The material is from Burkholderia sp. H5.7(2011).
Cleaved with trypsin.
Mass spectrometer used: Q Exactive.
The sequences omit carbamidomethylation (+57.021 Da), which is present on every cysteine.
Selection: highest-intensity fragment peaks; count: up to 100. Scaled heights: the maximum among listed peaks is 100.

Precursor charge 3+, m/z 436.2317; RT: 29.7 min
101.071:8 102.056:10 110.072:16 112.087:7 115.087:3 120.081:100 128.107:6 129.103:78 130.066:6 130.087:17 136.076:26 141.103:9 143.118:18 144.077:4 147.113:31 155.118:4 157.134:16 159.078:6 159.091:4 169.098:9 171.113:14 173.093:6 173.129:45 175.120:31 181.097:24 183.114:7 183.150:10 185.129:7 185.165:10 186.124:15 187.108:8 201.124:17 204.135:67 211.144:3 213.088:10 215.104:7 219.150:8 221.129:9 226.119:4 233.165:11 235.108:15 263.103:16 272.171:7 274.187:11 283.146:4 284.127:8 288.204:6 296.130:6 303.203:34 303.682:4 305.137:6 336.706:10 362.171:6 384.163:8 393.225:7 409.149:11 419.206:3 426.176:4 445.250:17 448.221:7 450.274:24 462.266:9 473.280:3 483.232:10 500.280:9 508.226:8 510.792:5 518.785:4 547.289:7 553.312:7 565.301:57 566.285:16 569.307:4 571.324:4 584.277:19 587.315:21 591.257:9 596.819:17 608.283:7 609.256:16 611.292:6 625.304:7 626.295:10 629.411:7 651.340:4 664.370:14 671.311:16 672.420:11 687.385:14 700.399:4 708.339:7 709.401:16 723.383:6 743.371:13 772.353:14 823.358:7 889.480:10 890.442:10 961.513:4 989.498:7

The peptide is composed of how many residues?
12 residues long.

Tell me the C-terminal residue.
Residue: lysine (K).

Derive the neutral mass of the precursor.
Result 1305.673 Da; calc: (m/z − 1.00728) × 3.

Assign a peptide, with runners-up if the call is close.
1) NGDRVTVDFVGK, almost certain

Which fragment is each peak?
y1+ at 147.113, y2+ at 204.135, y3+ at 303.203, y4+ at 450.274, y5+ at 565.301, y6+ at 664.370, y9++ at 510.792, y11++ at 596.819, y1-H2O+ at 129.103, y1-NH3+ at 130.087, y2-H2O+ at 186.124, y2-NH3+ at 187.108, y5-H2O+ at 547.289, b4-NH3+ at 426.176, b6-H2O+ at 625.304, b6-NH3+ at 626.295, a2+ at 144.077, int(VDF) at 362.171, immonium R-NH3 at 112.087, immonium F at 120.081